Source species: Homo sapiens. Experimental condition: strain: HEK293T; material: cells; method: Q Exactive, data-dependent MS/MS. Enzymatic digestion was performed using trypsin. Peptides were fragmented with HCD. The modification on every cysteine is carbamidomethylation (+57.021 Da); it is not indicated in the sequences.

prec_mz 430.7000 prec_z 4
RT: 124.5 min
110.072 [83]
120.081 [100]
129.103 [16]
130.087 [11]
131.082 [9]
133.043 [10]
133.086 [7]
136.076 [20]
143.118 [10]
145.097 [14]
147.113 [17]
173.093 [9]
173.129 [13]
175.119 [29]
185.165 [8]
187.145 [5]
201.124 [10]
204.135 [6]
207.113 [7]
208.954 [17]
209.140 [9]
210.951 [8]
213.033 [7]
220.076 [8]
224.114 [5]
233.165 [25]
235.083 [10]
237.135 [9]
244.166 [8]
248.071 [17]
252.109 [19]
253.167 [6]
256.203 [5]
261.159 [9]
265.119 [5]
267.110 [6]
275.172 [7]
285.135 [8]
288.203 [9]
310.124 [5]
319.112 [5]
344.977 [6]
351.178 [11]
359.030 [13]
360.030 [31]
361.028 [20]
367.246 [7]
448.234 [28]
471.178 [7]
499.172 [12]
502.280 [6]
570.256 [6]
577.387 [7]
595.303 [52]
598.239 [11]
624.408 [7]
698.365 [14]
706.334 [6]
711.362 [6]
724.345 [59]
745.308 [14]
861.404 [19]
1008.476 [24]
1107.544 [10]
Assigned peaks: 110.072 is H immonium; 120.081 is F immonium; 133.043 is C(cam) immonium; 173.129 is a2; 175.119 is y1; 201.124 is b2; 209.140 is int HV-CO; 220.076 is int SC-CO; 237.135 is int HV; 248.071 is int SC; 267.110 is int HE; 285.135 is int FH; 288.203 is y2; 448.234 is y3; 595.303 is y4; 706.334 is y5-H2O; 724.345 is y5; 861.404 is y6; 1008.476 is y7; 1107.544 is y8
Plausible peptides: {"LSCN[+0.9840]HVFHEFCIR": "secure"}
PTMs: deamidation on N4 | Precursor mass error: +3.0 ppm | Intensity explained: 53% | Backbone bonds with an ion: 9 of 12